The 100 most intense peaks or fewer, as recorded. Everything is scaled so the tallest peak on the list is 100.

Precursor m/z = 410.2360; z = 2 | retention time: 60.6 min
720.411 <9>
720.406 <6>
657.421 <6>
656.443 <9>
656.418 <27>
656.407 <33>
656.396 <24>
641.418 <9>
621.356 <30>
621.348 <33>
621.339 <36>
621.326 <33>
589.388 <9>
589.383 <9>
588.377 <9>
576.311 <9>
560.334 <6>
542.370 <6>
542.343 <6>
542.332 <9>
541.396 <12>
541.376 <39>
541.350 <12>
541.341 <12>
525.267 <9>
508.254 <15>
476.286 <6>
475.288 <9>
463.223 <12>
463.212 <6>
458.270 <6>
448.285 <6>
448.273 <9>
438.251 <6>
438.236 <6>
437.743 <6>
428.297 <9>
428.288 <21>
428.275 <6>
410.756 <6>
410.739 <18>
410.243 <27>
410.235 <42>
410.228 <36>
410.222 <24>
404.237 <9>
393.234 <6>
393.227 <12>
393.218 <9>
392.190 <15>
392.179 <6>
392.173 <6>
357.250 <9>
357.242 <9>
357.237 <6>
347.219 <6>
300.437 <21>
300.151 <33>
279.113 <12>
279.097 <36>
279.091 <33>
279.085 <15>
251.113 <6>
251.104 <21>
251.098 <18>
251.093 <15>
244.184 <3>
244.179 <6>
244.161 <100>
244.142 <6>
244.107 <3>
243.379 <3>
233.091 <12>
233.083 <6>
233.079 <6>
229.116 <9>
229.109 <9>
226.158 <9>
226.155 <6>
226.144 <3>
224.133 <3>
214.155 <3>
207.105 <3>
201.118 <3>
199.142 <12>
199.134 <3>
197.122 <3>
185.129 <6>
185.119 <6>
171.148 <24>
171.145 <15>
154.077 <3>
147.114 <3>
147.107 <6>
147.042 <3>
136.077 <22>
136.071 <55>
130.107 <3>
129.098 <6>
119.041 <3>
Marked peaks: imm(Y) at 136.077, y1 at 147.114, y2-H2O at 226.155, y2 at 244.161, a2 at 251.104, b2 at 279.097, y3 at 357.250, b3 at 392.179, prec^2 at 410.235, prec^2 isotope at 410.739, y4 at 428.288, b4 at 463.223, y5 at 541.376, b5 at 576.311, y6 at 656.396
Leading candidate: YDLAIPK (high)
Modifications: none
Error: +4.4 ppm
Intensity explained: 27%
Bond coverage: 6 of 6
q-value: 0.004
Source protein: 3-isopropylmalate dehydrogenase (CHLRE_07g325400v5, A8I7N8)
Stretches of unproven order: none

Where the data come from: Organism(s): Chlamydomonas reinhardtii. Cell lysis, methanol-chloroform precipitation, trypsin digestion, C18 cleanup, Fe-IMAC phosphopeptide enrichment, nanoUPLC C18 separation, TripleTOF 5600, label-free. The digesting enzyme was trypsin. Recorded on TripleTOF 5600.